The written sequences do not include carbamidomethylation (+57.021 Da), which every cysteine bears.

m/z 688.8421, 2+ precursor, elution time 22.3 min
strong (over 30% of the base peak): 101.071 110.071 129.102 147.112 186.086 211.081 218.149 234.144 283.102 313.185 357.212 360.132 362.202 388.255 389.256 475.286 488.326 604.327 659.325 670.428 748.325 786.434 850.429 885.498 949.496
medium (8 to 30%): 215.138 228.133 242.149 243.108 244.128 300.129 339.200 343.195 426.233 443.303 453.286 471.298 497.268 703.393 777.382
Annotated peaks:
| m/z | ion |
|---|---|
| 147.11 | y1 |
| 234.14 | y2 |
| 362.20 | y3 |
| 475.29 | y4 |
| 604.33 | y5 |
| 703.39 | y6 |
| 850.43 | y7 |
| 949.50 | y8 |
| 186.09 | b2 |
| 300.13 | b3 |
| 129.10 | y1-H2O |
| 343.20 | y6-H2O++ |
| 786.43 | y7-CH4SO |
| 885.50 | y8-CH4SO |
| 283.10 | b3-NH3 |
| 101.07 | immonium Q |
Peptide matches: {"ANNQVM[+15.9949]VEIQSK": "99%"}
Chemical formula: C56H97N17O21S
Calculated monoisotopic mass: 1375.6766 Da
Precursor mass error: -5.0 ppm
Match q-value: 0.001
Protein: Centrosomal protein of 164 kDa-like (LOC116293618, A0A6P8HMI9)
Location: 129-140
Stretches of unproven order: A1-N2

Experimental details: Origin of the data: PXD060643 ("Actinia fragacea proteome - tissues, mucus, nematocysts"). This one is from Actinia fragacea. Recorded for this sample: extract: SDT buffer protein extract, trypsin digest. Cleavage enzyme: trypsin. Which instrument and fragmentation? Q Exactive HF and HCD.